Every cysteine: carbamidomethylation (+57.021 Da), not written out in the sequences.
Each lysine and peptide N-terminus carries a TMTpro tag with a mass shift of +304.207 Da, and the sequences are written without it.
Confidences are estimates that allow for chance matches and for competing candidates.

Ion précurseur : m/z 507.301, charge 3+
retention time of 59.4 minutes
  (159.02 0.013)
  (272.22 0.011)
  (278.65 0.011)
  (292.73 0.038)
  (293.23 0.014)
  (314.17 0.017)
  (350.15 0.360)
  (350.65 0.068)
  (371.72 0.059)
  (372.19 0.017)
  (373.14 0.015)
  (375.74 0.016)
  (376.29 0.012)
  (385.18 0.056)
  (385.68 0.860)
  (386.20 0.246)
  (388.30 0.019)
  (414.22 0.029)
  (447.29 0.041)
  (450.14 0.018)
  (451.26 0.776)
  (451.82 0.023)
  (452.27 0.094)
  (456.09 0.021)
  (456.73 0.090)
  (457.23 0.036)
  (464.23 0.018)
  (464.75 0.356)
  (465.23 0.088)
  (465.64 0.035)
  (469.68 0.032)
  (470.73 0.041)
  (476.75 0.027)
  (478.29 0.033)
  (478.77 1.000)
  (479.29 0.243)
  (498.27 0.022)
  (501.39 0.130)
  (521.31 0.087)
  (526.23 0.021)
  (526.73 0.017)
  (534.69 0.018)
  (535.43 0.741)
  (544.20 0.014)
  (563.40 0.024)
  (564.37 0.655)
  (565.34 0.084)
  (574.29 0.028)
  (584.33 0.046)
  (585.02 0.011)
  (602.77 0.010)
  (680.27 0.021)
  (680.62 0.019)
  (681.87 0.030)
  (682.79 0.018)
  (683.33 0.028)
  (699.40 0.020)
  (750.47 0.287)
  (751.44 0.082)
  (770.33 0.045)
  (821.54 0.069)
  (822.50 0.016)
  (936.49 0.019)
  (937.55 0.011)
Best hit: AAHDAWLK
Certainty: 99%
Theoretical neutral mass: 1518.8804 Da | Bonds covered: 6 of 7 | Precursor neutral mass: 1518.881 Da
Assignments:
b3^2	292.73
b4^2	350.15
b5^2	385.68
b2	447.29
y1	451.26
b6-H2O^2	469.68
b6^2	478.77
parent-H2O^3	501.39
b7-H2O^2	526.23
b7^2	535.43
y2	564.37
y2 iso1	565.34
b3	584.33
b4	699.40
y3	750.47
y3 iso1	751.44
b5	770.33
y4	821.54
y4 iso1	822.50
y5	936.49
y5 iso1	937.55

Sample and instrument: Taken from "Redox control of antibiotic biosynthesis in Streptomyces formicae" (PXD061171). Origin (species): Streptomyces formicae. Recorded for this sample: material: whole-cell biomass; medium: SFM agar; time: 5 days growth. enzyme=trypsin. Instrument: Orbitrap Eclipse (fragmentation by CID). Fragments were measured at unit resolution, so match them within 0.5 m/z.